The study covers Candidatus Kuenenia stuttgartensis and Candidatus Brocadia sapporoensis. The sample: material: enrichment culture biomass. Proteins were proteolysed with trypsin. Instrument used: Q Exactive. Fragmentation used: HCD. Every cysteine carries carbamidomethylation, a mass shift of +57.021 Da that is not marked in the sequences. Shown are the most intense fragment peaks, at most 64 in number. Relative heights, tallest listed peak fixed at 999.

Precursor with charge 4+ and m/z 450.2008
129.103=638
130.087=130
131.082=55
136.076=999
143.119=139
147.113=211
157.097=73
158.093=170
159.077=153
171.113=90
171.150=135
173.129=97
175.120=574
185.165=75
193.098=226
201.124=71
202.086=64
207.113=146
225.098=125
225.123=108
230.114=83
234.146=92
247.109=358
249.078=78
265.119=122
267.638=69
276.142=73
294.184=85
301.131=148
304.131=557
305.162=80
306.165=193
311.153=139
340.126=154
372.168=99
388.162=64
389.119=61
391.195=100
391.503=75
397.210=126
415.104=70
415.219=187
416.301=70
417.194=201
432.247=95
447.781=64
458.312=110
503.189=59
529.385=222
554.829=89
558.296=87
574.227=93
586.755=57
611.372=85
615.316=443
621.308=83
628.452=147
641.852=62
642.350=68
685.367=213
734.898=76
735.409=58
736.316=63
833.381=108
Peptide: EYVAYHSDPDSHYSK - very high
Modified residues: none
Precursor error: +5.5 ppm
Explained intensity: 34%
Bond coverage: 7 of 14
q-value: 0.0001
Source protein: 3-isopropylmalate dehydratase large subunit (leuC, Q1Q122)
Peak labels: {"129.103": "y1-H2O+", "130.087": "y1-NH3+", "136.076": "immonium Y", "147.113": "y1+", "234.146": "y2+", "265.119": "a2+", "267.638": "y4++", "311.153": "y5++", "340.126": "int HSD", "372.168": "int AYH", "388.162": "int YHS", "391.503": "y10+++", "397.210": "y3+", "417.194": "y7++", "503.189": "int YHSD", "586.755": "y10++", "833.381": "y7+"}